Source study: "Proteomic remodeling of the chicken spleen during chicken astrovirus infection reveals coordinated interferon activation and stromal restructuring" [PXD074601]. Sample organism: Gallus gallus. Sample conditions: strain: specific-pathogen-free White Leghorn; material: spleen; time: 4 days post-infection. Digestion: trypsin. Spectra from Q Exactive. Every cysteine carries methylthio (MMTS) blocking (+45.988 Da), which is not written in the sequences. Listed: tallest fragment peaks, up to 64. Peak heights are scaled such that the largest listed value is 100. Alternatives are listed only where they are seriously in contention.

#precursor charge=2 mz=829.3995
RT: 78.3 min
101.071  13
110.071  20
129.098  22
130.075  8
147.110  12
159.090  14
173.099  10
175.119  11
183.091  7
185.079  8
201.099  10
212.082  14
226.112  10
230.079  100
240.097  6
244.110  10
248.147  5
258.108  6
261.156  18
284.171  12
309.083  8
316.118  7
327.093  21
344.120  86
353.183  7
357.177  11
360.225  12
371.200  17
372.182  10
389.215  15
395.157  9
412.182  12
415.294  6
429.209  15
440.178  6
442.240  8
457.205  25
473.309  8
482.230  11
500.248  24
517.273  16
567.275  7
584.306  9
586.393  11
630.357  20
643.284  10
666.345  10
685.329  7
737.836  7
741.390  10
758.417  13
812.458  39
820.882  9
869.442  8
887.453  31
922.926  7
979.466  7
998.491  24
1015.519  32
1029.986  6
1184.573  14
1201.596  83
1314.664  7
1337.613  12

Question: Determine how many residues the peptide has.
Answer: 13 residues long.

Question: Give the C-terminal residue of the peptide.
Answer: K, lysine.

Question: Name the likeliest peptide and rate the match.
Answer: DNNIWQEQLQQNK
P(correct): 99%

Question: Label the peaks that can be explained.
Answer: 261.156 = y2 | 389.215 = y3 | 517.273 = y4 | 630.357 = y5 | 758.417 = y6 | 887.453 = y7 | 1015.519 = y8 | 1201.596 = y9 | 230.079 = b2 | 344.120 = b3 | 457.205 = b4 | 643.284 = b5 | 500.248 = y4-NH3 | 741.390 = y6-NH3 | 371.200 = y6-NH3^2+ | 869.442 = y7-H2O | 998.491 = y8-NH3 | 1184.573 = y9-NH3 | 327.093 = b3-NH3 | 440.178 = b4-NH3 | 429.209 = a4 | 820.882 = precursor-NH3^2+ | 240.097 = int QE-H2O | 258.108 = int QE | 101.071 = Imm-Q | 159.090 = Imm-W

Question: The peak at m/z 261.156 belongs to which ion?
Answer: Peak at m/z 261.156, assigned y2: the last 2 residues (NK), charge 1+.

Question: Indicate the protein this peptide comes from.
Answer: Bifunctional glutamate/proline--tRNA ligase (EPRS, A0A3Q2TSP8), residues 130 to 142 (other genes whose proteins hold it: 1).

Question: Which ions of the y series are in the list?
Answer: y2, y3, y4, y5, y6, y7, y8 and y9.

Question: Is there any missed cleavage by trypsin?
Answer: No missed cleavages.